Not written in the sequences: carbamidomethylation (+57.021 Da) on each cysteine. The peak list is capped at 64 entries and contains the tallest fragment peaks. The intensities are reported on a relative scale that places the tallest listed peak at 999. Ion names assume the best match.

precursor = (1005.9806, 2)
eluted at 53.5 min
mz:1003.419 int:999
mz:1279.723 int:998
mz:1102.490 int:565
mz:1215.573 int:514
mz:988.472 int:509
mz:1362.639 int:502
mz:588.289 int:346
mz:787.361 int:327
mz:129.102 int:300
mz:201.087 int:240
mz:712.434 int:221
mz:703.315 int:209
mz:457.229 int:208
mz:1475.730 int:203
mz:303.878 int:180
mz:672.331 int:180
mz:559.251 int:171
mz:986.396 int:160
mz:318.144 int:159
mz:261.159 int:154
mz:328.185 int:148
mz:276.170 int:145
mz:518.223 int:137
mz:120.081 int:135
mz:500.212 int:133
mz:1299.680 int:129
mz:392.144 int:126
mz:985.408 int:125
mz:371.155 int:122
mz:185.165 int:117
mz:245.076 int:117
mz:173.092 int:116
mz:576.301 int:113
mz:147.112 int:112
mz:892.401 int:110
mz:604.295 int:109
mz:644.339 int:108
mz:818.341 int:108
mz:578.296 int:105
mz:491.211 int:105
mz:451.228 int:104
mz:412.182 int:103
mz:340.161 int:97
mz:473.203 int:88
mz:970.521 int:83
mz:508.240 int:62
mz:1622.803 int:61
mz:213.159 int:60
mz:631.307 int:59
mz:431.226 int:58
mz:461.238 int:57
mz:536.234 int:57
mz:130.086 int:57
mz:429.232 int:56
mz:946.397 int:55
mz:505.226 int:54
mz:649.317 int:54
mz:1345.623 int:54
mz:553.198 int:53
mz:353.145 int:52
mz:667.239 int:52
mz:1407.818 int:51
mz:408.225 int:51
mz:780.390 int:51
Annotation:
m/z 147.112: y1
m/z 451.228: y3
m/z 588.289: y4
m/z 703.315: y5
m/z 818.341: y6
m/z 946.397: y7
m/z 1003.419: y8
m/z 1102.490: y9
m/z 1215.573: y10
m/z 1362.639: y11
m/z 1475.730: y12
m/z 1622.803: y13
m/z 201.087: b2
m/z 536.234: b5
m/z 649.317: b6
m/z 129.102: y1-H2O
m/z 130.086: y1-NH3
m/z 985.408: y8-H2O
m/z 986.396: y8-NH3
m/z 1345.623: y11-NH3
m/z 371.155: b4-H2O
m/z 518.223: b5-H2O
m/z 631.307: b6-H2O
m/z 173.092: a2
m/z 508.240: a5
m/z 185.165: internal-LV-CO
m/z 213.159: internal-LV
m/z 261.159: internal-FL
m/z 408.225: internal-FLF
m/z 120.081: imm(F)
ID: AESTFLFLVGQDDHNW(+3.99)K
Conf.: 85%
Runners-up: anything else, 15%
Theoretical neutral mass: 2009.9483 Da
Precursor error: -0.8 ppm
Share of listed intensity explained: 53%
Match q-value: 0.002
Measured neutral mass: 2009.947 Da
Stretches of unproven order: A1-E2, S3-T4, N15-W16

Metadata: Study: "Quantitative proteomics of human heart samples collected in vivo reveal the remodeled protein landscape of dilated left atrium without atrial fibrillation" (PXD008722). The biological material was derived from Homo sapiens. Recorded for this sample: material: right atrium biopsy; clinical group: mitral valve regurgitation; fraction: 1. Digestion: trypsin. Acquisition: HCD on Q Exactive.